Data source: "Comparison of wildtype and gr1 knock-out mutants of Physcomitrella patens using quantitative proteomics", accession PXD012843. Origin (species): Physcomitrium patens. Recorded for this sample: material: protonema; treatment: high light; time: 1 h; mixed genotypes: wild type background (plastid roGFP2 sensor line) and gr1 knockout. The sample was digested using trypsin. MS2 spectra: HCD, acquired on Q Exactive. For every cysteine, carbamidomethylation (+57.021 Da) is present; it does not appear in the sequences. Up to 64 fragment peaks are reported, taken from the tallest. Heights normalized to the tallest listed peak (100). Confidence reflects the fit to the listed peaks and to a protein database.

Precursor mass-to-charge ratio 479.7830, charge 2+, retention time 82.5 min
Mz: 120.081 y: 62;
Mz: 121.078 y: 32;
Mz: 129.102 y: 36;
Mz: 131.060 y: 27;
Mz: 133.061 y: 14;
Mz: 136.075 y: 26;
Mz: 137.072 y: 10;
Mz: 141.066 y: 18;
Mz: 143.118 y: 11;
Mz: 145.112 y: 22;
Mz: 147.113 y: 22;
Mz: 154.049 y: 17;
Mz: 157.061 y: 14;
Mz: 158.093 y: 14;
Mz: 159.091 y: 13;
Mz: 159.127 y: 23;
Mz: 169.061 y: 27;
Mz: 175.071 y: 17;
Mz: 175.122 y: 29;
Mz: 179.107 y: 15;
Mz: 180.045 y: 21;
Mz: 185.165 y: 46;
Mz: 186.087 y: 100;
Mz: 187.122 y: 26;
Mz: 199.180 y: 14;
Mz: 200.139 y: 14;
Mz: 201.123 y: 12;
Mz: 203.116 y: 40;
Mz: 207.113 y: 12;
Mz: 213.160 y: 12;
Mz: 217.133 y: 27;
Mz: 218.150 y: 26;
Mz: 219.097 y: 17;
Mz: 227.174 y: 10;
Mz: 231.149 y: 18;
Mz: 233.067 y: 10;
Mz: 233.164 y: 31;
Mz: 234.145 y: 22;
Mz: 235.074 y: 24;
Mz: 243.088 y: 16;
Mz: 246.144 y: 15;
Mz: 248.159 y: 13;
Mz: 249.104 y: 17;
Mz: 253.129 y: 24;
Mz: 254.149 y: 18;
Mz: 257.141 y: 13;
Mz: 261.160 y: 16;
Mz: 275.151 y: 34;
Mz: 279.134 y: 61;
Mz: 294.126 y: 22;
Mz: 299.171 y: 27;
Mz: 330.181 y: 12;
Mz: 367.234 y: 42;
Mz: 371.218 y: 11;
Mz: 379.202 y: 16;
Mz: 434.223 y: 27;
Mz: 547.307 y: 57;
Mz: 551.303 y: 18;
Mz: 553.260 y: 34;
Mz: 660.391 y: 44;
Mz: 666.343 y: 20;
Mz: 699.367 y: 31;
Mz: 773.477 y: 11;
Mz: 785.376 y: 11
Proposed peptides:
- ANLIISEAK | 0.99
Modifications: none
Chemical formula: C42H75N11O14
Precursor error: +2.0 ppm
Bonds covered: 6 of 8
Observed mass: 957.551 Da
Residues whose order the peaks leave open: A1-N2, S6-E7
Peak labels: 147.113 is y1; 218.150 is y2; 434.223 is y4; 547.307 is y5; 660.391 is y6; 773.477 is y7; 186.087 is b2; 299.171 is b3; 129.102 is y1-H2O; 200.139 is y2-H2O; 201.123 is y2-NH3; 169.061 is b2-NH3; 158.093 is a2